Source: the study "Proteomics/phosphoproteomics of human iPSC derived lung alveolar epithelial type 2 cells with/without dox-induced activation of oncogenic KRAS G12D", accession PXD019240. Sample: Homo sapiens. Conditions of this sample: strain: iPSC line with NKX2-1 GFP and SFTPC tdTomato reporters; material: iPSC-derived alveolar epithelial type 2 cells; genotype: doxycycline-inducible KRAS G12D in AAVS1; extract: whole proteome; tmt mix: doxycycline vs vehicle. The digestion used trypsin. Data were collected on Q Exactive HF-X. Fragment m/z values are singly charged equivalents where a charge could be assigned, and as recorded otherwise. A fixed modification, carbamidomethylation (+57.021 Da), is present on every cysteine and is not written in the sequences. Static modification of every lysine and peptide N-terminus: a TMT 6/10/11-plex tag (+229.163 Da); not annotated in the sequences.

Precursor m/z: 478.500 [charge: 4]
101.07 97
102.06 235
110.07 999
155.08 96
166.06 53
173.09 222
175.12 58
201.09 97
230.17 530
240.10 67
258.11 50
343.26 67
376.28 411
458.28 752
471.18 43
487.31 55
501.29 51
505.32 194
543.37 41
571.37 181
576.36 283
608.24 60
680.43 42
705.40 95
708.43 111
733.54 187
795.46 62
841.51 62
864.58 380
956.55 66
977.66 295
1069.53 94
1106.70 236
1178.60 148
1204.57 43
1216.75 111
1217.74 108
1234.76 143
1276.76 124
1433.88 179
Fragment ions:
  376.28 y1
  505.32 y2
  576.36 y3
  705.40 y4
  343.26 b1
  458.28 b2
  571.37 b3
  708.43 b4
  795.46 b5
  1069.53 b7
  487.31 y2-H2O
  543.37 a3
  680.43 a4
  173.09 internal EA-CO
  201.09 internal EA
  102.06 Imm-E
  110.07 Imm-H
  230.17 tag ion
First choice: IDIHSCNHEAEK
Est. probability: 99%
Modifications: only the fixed ones
Theoretical neutral mass: 1909.9722 Da
Intensity explained: 63%
Bonds covered: 10 of 11
From protein: Insulin-like growth factor 1 receptor (IGF1R, P08069)
Protein positions: 801-812
Observed mass: 1909.971 Da
Order taken from the database: C6-N7